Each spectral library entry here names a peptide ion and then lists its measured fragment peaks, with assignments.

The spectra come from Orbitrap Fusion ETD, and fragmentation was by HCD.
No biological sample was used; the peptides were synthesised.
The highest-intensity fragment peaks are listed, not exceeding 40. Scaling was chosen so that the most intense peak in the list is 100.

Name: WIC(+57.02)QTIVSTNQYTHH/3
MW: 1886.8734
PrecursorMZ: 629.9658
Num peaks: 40
110.071 29 Imm-H
120.081 32
129.102 19
133.042 16 Imm-C(cam)
136.076 27 Imm-Y
147.112 15
156.077 25 y1
159.092 34 Imm-W
175.071 18
177.102 50
205.097 31
255.149 36
272.175 100 a2
275.125 21 y2-H2O
289.095 26 C(+57.02)Q internal
293.136 17 y2
300.171 19 b2
371.192 17
372.132 25 C(+57.02)QT-H2O internal
390.146 25 C(+57.02)QT internal
394.180 20 y3
485.216 28 y8-H2O(2+)
534.288 28
545.812 21
557.244 26 y4
663.328 20
671.291 19 b5-H2O
672.282 23 b5-NH3
689.306 24 b5
751.433 17
784.371 16 b6-H2O
799.352 27 y6
802.388 17 b6
826.394 32
885.484 21
900.395 26 y7
941.419 57
987.427 80 y8
1054.501 19
1086.492 53 y9
Assignment confidence: 99%

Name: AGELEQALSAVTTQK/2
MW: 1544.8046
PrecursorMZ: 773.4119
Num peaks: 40
102.055 14 Imm-E
129.066 26 b2
147.112 10 y1
187.071 16 GE internal
215.139 10 EL-CO internal
230.114 11 a3
240.097 8 b3-H2O
243.134 34 EL internal
257.160 8 y2-H2O
258.109 100 b3
258.143 11 y2-NH3
275.171 14 y2
300.154 19 GEL internal
311.135 11 EQA-H2O internal
325.187 10
329.144 8 EQA internal
342.128 8
343.196 16 a4
369.138 9
371.191 38 b4
376.218 29 y3
387.149 9
424.214 8
442.225 10 LEQA internal
455.214 8
477.266 65 y4
482.224 15 b5-H2O
500.232 16 b5
576.335 25 y5
628.293 11 b6
647.371 30 y6
699.330 16 b7
734.403 84 y7
812.422 8 b8
847.488 70 y8
918.524 73 y9
1029.561 26 y10-NH3
1046.584 50 y10
1158.608 8 y11-NH3
1175.626 41 y11
Assignment confidence: 99%

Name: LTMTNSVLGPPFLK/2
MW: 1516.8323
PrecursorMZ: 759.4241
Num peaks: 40
104.053 29 Imm-M
110.071 6
120.081 25 Imm-F
129.102 17 y1-H2O
130.086 7 y1-NH3
136.075 13
140.071 12
147.113 19 y1
147.415 6
178.207 8
178.225 8
185.128 6
187.144 21 a2
197.128 21 b2-H2O
201.122 8
205.100 8 TM-CO internal
215.139 36 b2
233.095 16 TM internal
243.115 6
328.168 16 b3-H2O
332.195 7
382.197 7
404.196 6
429.219 6 b4-H2O
444.245 13
504.317 6 y4
512.287 15
601.371 66 y5
625.356 15
658.391 100 y6
695.332 32
771.477 84 y7
861.454 20
870.544 22 y8
957.576 36 y9
1071.626 42 y10
1073.604 7
1089.559 25
1172.667 38 y11
1303.707 18 y12
Assignment confidence: 99%

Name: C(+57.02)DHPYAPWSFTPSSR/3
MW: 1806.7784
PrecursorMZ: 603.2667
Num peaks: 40
110.071 14 Imm-H
120.081 42 Imm-F
129.102 12
130.065 33
136.076 14 Imm-Y
147.113 5
147.415 9
159.092 18 Imm-W
173.128 6
178.218 6
185.164 5
201.122 5
207.113 7
216.097 14
221.129 5
223.622 15 y4(2+)
243.134 5
244.164 5
256.143 6 PW-CO internal
275.171 10
284.138 16 PW internal
388.255 13
413.125 11 b3
421.170 11 b7(2+)
429.210 5 y4-NH3
446.234 100 y4
457.245 5
500.214 5
547.283 49 y5
575.279 13
673.241 16 b5
694.349 39 y6
716.281 6 a6
744.275 80 b6
745.268 27 b6 13C
763.373 11 y7-H2O
781.382 44 y7
841.325 5 b7
967.417 6
1096.425 21 b9-H2O
Assignment confidence: 99%

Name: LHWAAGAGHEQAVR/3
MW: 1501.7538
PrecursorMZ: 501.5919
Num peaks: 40
110.071 41 Imm-H
120.081 16
129.102 14
136.075 7
147.113 7
159.091 10 Imm-W
166.061 30
175.119 15 y1
178.134 8
189.087 13
217.082 8
223.155 27 a2
230.129 9 WA-CO internal
234.123 33
251.150 100 b2
258.124 13 WA internal
296.149 7 HW-CO internal
324.143 7 HW internal
370.195 18 y6(2+)
398.705 11 y7(2+)
409.746 9
434.226 7 y8(2+)
437.228 24 b3
458.221 7
462.735 26 y9(2+)
463.897 74 y13(3+)
473.283 21 y4
489.910 7
498.254 51 y10(2+)
533.772 66 y11(2+)
602.325 36 y5
604.323 8
616.242 19
618.300 38
626.812 91 y12(2+)
739.378 9 y6
796.403 22 y7
924.462 20 y9
995.502 23 y10
1066.526 10 y11
Assignment confidence: 99%